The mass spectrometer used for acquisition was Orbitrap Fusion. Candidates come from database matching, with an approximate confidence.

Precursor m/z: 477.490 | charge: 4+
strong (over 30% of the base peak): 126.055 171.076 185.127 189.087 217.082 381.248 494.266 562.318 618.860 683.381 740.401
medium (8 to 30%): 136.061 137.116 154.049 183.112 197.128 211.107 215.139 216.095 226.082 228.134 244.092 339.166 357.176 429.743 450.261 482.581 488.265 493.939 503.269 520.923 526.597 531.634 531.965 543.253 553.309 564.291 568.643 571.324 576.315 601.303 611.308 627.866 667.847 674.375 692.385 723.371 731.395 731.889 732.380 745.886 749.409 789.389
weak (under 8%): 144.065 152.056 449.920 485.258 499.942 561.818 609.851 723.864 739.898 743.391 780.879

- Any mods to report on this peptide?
  Yes. Present: a heavy SILAC label on K7, a heavy SILAC label on R11, phosphorylation on S12 and a heavy SILAC label on R15.

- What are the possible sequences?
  {"SELNEIK(+8.01)ENQR(+10.01)S(+79.97)PVR(+10.01)": "secure, 99%"}

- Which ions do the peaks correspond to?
  185.127 y1 | 189.087 a2 | 197.128 internal PV | 216.095 internal NE-CO | 217.082 b2 | 226.082 internal NE-H2O | 228.134 internal LN | 244.092 internal NE | 339.166 internal ELN-H2O | 357.176 internal ELN | 381.248 y3 | 429.743 y7-H3PO4^2+ | 494.266 y8-H3PO4^2+ | 526.597 y12^3+ | 543.253 y8^2+ | 562.318 y9-H3PO4^2+ | 564.291 y13^3+ | 611.308 y9^2+ | 618.860 y10-H3PO4^2+ | 667.847 y10^2+ | 683.381 y11-H3PO4^2+ | 723.371 y11-H2O^2+ | 723.864 y11-NH3^2+ | 740.401 y12-H3PO4^2+ | 780.879 y12-NH3^2+ | 789.389 y12^2+

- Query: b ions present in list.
  b2.